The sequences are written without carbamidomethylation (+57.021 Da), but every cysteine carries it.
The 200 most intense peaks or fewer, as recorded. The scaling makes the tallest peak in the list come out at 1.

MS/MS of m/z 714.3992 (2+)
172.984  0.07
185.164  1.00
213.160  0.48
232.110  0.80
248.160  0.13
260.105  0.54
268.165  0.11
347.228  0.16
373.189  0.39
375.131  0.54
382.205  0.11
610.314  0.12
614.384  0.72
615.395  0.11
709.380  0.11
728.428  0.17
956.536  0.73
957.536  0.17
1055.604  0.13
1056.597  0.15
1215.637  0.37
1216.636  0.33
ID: LVCVDINPAVVTK
Assignment confidence: very strong
Monoisotopic mass: 1426.7854 Da
Mass error: -1.1 ppm
Measured neutral mass: 1426.784 Da
Order not shown by the fragments: L1-V2, D5-I6, P8-V10, T12-K13
Interpreted peaks: a2 185.164, internal-VC-CO 232.110, y9 956.536, y6 614.384, internal-VC 260.105, internal-CVD 375.131, b2 213.160, b3 373.189, y11 1215.637, y11 isotope 1216.636, y7 728.428, y9 isotope 957.536, y3 347.228, y2 248.160, y10 1055.604, internal-NPAV 382.205, internal-PAV 268.165

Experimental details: Conditions of this sample: organism: Trichodesmium; material: colonies of mixed morphology; setting: open ocean surface, subtropical Atlantic; extract: SDS protein extract, tryptic digest. Digestion: trypsin. Instrument used: Q Exactive HF.